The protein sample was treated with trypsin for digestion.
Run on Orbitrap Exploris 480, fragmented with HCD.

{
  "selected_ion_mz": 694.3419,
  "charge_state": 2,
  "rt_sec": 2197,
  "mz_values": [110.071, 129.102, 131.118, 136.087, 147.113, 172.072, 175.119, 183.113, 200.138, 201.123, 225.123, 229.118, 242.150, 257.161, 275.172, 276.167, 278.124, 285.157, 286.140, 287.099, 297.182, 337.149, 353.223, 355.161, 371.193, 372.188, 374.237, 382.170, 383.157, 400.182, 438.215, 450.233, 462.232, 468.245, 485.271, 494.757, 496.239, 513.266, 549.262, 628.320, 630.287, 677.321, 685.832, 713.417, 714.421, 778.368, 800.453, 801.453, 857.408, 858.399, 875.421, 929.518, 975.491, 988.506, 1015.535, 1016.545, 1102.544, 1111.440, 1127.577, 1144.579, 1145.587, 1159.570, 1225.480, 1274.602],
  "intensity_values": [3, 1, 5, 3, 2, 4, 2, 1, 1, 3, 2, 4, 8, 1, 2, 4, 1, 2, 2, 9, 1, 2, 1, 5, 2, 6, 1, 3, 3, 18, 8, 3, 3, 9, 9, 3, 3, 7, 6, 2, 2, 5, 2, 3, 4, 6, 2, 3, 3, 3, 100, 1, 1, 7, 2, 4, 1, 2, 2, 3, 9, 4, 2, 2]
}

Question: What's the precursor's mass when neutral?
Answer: The expression (m/z − 1.00728) × 2 evaluates to 1386.669 Da.

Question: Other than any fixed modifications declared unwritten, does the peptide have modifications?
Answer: No modification to report.

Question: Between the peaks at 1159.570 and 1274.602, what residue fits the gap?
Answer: Difference 115.032, in line with aspartate (D) (residue mass 115.027).

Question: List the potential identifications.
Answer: LDGNLPTQSGETR (secure, 99%)

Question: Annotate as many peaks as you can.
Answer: 172.07 internal GN | 175.12 y1 | 201.12 a2 | 229.12 b2 | 276.17 y2 | 285.16 internal GNL | 286.14 b3 | 287.10 internal DGN | 372.19 a4 | 382.17 b4-H2O | 383.16 b4-NH3 | 400.18 b4 | 438.22 y8^2 | 462.23 y4 | 485.27 a5 | 494.76 y9^2 | 496.24 b5-NH3 | 513.27 b5 | 549.26 y5 | 677.32 y6 | 685.83 prec-NH3^2 | 778.37 y7 | 857.41 y8-H2O | 858.40 y8-NH3 | 875.42 y8 | 988.51 y9 | 1102.54 y10 | 1159.57 y11 | 1274.60 y12
Looks chimeric with: LQESQSPELVQK [z=2] - 147.11 y1 | 242.15 b2 | 275.17 y2 | 371.19 b3 | 374.24 y3 | 713.42 y6 | 800.45 y7 | 1015.54 y9 | 1144.58 y10